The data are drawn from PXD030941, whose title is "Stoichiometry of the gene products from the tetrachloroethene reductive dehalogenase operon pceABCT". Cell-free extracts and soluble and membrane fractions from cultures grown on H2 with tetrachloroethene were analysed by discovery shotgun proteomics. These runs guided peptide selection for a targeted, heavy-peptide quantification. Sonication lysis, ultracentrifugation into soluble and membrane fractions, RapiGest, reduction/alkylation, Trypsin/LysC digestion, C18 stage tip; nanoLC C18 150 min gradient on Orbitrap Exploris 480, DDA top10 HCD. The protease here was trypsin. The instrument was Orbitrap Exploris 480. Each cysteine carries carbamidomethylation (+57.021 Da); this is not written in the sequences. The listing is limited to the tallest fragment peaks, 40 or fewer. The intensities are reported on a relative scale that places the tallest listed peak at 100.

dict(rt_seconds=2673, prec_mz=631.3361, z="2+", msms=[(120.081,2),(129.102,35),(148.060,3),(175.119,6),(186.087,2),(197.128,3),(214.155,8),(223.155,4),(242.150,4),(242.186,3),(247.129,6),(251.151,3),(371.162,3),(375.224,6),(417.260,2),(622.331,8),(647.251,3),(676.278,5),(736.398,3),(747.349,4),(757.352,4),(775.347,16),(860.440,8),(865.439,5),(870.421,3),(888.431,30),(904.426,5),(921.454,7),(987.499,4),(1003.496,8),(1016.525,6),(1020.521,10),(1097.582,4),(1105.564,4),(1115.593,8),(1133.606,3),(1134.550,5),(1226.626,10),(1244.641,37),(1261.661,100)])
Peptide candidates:
1) QIVFNEEARR (fairly confident, 90%)
Modified residues: none
Molecular formula: C54H88N18O17
Calculated mass: 1260.6575 Da
Mass error: +0.1 ppm
Intensity explained: 45%
Bonds covered: 4 of 9
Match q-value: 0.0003
Stretches of unproven order: F4-R9
Explained peaks:
  175.119 y1 +R
  921.454 y7
  1020.521 y8 +V
  1133.606 y9 +I
  242.150 b2 +QI
  757.352 y6-NH3
  904.426 y7-NH3
  1003.496 y8-NH3
  1115.593 y9-H2O
  214.155 a2
  622.331 p-H2O^2+
  1261.661 p
  120.081 imm. F